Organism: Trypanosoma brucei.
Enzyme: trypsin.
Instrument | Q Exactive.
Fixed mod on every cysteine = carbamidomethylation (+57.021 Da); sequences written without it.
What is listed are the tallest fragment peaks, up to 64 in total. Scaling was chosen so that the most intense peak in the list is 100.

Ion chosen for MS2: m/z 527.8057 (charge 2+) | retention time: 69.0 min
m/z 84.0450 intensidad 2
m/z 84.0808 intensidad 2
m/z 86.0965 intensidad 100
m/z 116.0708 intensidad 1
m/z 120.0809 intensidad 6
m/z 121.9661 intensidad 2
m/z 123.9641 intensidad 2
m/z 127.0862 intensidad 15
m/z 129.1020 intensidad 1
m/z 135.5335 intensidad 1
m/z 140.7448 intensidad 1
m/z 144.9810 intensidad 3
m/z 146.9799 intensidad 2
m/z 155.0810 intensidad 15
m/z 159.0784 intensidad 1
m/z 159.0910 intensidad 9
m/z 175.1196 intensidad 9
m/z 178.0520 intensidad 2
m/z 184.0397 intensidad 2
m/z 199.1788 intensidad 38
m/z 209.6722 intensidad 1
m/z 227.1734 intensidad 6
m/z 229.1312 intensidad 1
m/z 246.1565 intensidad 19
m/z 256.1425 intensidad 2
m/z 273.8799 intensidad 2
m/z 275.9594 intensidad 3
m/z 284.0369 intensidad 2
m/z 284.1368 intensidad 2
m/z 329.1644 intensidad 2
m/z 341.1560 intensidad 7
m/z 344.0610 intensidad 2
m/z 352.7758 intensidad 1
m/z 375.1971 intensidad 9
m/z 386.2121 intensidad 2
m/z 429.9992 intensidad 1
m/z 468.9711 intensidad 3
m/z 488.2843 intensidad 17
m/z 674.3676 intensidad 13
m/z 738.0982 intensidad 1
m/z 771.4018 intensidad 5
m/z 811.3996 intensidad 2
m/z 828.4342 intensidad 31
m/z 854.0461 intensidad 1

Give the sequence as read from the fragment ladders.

The precursor appears at m/z 527.8057 with charge 2+; its neutral mass is 1053.597 Da.

y ions read from the C-terminal end; the starting point is water plus a proton (19.018):
y1 175.1196: +156.1018 = R
y2 246.1565: +71.0369 = A
y3 375.1971: +129.0406 = E
y4 488.2843: +113.0872 = L/I
y5 674.3676: +186.0833 = W
y6 771.4018: +97.0342 = P
y7 828.4342: +57.0324 = G
Remaining mass between the last y ion and MH+: 226.17 = a gap consistent with L/I + L/I

The steps fix [gap 226.17]GPWLEAR, where a mass stands for residues that they leave open. Each L may be isoleucine.

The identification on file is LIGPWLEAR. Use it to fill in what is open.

226.17 Da is LI, whose residues add up to 226.168.
The whole peptide comes to 1053.597 Da, against 1053.597 measured.

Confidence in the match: very high, 99%
Interpreted peaks:
84.05  immonium E-H2O
86.10  immonium L/I
127.09  internal-GP-CO
155.08  internal-GP
159.09  immonium W
175.12  y1
199.18  a2
227.17  b2
229.13  y2-NH3
246.16  y2
375.20  y3
386.21  y6++
488.28  y4
674.37  y5
771.40  y6
811.40  y7-NH3
828.43  y7